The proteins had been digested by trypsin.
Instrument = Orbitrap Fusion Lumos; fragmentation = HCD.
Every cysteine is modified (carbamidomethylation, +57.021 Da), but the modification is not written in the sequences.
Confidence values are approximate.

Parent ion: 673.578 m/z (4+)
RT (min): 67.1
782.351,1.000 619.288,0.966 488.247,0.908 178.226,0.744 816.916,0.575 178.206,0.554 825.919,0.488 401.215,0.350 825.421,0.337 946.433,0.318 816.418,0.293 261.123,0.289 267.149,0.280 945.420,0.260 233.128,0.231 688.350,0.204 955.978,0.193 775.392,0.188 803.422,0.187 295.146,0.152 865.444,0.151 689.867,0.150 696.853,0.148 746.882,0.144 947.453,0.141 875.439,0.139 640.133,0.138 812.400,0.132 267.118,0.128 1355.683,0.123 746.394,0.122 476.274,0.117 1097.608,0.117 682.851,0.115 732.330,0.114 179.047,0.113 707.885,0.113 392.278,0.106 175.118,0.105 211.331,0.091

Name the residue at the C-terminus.
It is arginine (R).

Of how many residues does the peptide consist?
It contains 23 residues.

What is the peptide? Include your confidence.
FFSSK(+114.04)TTAAHSLVGTPYYMSPER (prob. 99%)

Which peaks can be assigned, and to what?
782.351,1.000 [y6] 619.288,0.966 [y5] 488.247,0.908 [y4] 178.226,0.744 [?] 816.916,0.575 [b15-NH3^2] 178.206,0.554 [?] 825.919,0.488 [b15^2 iso1] 401.215,0.350 [y3] 825.421,0.337 [b15^2] 946.433,0.318 [?] 816.418,0.293 [b15-H2O^2] 261.123,0.289 [int PY] 267.149,0.280 [a2] 945.420,0.260 [y7] 233.128,0.231 [int PY-CO] 688.350,0.204 [?] 955.978,0.193 [?] 775.392,0.188 [?] 803.422,0.187 [?] 295.146,0.152 [b2] 865.444,0.151 [b16-NH3^2] 689.867,0.150 [?] 696.853,0.148 [b12^2] 746.882,0.144 [?] 947.453,0.141 [?] 875.439,0.139 [?] 640.133,0.138 [?] 812.400,0.132 [b6] 267.118,0.128 [?] 1355.683,0.123 [?] 746.394,0.122 [b13^2] 476.274,0.117 [?] 1097.608,0.117 [?] 682.851,0.115 [?] 732.330,0.114 [?] 179.047,0.113 [?] 707.885,0.113 [?] 392.278,0.106 [?] 175.118,0.105 [y1] 211.331,0.091 [?]